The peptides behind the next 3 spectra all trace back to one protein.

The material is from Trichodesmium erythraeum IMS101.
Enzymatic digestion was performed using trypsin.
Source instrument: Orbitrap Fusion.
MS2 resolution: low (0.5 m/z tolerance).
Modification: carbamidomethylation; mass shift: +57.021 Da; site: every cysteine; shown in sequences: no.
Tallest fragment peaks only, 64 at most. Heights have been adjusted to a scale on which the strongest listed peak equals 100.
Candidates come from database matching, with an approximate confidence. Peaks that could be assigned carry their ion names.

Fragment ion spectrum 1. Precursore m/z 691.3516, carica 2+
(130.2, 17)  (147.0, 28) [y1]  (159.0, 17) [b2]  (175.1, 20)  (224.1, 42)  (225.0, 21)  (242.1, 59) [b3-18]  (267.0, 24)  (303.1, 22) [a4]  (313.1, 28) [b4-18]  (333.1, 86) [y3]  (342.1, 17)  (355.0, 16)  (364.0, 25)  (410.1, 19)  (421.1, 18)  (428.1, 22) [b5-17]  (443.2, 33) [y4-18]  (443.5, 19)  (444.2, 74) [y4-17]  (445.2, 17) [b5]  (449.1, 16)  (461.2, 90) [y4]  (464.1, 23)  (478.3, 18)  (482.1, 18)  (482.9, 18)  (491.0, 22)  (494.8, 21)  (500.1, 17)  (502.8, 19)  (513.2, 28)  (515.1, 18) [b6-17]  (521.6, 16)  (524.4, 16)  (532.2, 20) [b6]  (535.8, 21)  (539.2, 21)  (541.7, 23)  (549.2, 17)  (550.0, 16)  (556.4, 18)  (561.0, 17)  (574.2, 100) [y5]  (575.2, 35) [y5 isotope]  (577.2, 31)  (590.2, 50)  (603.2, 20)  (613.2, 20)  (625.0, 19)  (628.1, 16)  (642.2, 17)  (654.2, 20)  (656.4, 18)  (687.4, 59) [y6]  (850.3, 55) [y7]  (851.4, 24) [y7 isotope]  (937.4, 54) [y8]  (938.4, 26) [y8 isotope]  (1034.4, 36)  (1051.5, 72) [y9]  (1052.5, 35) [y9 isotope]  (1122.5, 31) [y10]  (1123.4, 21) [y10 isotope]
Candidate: GTTANSYLIQGEK
Confidence in the match: near certain

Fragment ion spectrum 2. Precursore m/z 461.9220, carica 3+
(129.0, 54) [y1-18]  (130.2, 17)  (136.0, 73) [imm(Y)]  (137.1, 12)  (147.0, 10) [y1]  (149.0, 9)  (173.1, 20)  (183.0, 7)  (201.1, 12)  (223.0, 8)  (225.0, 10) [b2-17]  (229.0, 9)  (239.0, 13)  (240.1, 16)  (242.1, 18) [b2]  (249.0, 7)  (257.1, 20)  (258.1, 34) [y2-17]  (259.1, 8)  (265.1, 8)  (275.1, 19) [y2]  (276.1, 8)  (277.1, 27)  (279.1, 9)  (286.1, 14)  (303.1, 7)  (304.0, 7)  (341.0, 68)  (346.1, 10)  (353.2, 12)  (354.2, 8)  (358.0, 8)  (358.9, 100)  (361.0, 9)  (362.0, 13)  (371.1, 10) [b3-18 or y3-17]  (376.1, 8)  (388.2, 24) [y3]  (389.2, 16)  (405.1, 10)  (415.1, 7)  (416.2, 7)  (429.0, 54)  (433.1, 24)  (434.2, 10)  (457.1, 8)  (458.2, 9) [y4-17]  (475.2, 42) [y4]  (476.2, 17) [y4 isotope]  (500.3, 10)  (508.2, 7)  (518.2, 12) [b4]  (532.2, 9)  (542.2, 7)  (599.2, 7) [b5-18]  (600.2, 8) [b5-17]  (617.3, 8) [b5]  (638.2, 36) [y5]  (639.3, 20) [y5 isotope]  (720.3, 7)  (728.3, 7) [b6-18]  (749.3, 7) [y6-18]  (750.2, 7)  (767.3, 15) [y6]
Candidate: LKFEVEYSLQK
Confidence in the match: near certain

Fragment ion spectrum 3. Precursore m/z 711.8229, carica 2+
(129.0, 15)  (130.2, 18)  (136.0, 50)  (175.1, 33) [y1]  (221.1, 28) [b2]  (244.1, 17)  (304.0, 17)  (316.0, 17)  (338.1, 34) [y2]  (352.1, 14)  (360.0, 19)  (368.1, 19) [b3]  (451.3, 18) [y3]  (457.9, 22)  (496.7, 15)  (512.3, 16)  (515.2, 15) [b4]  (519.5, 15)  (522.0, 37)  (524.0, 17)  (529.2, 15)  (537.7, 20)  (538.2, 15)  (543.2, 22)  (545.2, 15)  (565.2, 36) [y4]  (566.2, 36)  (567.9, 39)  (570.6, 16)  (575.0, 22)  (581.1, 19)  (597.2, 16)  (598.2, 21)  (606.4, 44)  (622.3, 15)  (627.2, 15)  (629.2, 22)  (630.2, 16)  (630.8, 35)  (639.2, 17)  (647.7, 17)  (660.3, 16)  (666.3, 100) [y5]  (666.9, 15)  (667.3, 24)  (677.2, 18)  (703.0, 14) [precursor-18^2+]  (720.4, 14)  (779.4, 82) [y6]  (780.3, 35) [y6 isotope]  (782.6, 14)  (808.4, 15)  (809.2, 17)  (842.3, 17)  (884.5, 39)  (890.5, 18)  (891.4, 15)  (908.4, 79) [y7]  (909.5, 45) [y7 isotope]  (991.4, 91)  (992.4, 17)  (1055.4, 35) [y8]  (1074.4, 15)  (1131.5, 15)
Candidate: YGM[Oxidation]M[Oxidation]ELTNLYR
Confidence in the match: near certain

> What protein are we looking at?
Flavin reductase-like, FMN-binding (Tery_0770, Q117X8).

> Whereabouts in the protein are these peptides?
LKFEVEYSLQK (30-40), GTTANSYLIQGEK (41-53), YGMMELTNLYR (238-248).

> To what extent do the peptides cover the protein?
Covered residues: 35/574 (6%).